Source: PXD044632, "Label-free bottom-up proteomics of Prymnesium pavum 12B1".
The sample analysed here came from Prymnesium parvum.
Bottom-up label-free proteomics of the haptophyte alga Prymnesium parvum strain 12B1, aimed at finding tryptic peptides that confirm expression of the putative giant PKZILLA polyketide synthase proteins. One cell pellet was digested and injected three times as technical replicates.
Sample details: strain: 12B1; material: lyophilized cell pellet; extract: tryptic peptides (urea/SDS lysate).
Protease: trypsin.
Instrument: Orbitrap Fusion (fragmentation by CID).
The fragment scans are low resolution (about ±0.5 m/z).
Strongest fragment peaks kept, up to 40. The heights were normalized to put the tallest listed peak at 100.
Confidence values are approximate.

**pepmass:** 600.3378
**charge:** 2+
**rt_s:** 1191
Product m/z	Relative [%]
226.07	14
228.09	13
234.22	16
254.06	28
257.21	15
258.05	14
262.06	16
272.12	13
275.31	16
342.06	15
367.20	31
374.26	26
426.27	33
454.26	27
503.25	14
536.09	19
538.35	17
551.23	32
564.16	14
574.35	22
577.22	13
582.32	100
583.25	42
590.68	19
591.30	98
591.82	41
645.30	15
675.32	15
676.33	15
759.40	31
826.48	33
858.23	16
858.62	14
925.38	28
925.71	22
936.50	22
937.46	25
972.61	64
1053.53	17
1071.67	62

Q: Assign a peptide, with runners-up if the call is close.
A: KVNVNAAEVQK
Est. probability: 99%

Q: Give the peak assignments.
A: 228.09 -> b2, 257.21 -> y2-18, 275.31 -> y2, 342.06 -> b3, 374.26 -> y3, 503.25 -> y4, 538.35 -> b5-17, 574.35 -> y5, 591.30 -> precursor-18(2+), 645.30 -> y6, 759.40 -> y7, 826.48 -> b8, 858.62 -> y8, 925.38 -> b9, 972.61 -> y9, 1053.53 -> b10, 1071.67 -> y10

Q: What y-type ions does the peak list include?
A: y2, y3, y4, y5, y6, y7, y8, y9 and y10.

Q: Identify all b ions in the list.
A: b2, b3, b8, b9 and b10.